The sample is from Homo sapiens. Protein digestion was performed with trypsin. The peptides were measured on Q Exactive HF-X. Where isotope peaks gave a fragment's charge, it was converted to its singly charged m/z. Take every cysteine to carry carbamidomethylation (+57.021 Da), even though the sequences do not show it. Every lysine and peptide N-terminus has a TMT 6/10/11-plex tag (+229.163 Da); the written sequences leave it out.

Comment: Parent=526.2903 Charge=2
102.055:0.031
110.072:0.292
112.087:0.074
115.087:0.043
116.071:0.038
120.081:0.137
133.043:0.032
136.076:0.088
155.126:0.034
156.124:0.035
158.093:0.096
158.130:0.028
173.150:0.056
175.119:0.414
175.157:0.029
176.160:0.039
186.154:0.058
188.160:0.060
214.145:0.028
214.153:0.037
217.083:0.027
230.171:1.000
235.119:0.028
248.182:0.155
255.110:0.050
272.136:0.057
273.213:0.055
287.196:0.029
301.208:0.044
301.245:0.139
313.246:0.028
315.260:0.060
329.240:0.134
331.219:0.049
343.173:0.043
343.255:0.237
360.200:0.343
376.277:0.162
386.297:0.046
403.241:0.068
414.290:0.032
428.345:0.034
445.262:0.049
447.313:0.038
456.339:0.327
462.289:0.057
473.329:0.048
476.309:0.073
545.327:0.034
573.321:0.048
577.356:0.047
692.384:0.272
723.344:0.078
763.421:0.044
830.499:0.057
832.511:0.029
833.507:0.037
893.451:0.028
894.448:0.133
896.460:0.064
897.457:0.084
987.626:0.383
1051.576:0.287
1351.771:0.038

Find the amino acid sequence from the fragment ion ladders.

The neutral mass is 1050.566 Da for the 2+ precursor at m/z 526.2903.

y series, C-terminal residue first, counted from water plus a proton (19.018):
y1 175.119: +156.101 = R
y3 360.200: +185.081 = a mass that would fit A + N, or G + Q
y(n) 723.344: +363.144 = a stretch that the mass alone does not identify
Taking the last y ion from MH+ leaves 328.23 = V with the terminal +229.16

From a start of one proton (1.007), the b ions read from the N-terminal end:
b1 329.240: +328.233 = V with the terminal +229.16
b2 476.309: +147.069 = F
b3 577.356: +101.047 = T
b4 692.384: +115.028 = D
b5 763.421: +71.037 = A
What is left from the last b ion to MH+ less water: 270.14 = a mass that would fit N + R

Between the cleavages of b 763.421 and y 175.119, by the precursor mass: 114.04 = N

Spectrum assigned to VFTDANR (calc. 1050.566 Da).

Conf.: 0.98
Fragment matches: 230.171 [tag ion] | 175.119 [y1] | 360.200 [y3] | 1051.576 [precursor] | 692.384 [b4] | 301.245 [a1] | 120.081 [F immonium] | 329.240 [b1] | 158.093 [y1-NH3] | 723.344 [y6] | 112.087 [R-NH3 immonium] | 476.309 [b2] | 272.136 [y2-NH3] | 577.356 [b3] | 763.421 [b5] | 343.173 [y3-NH3]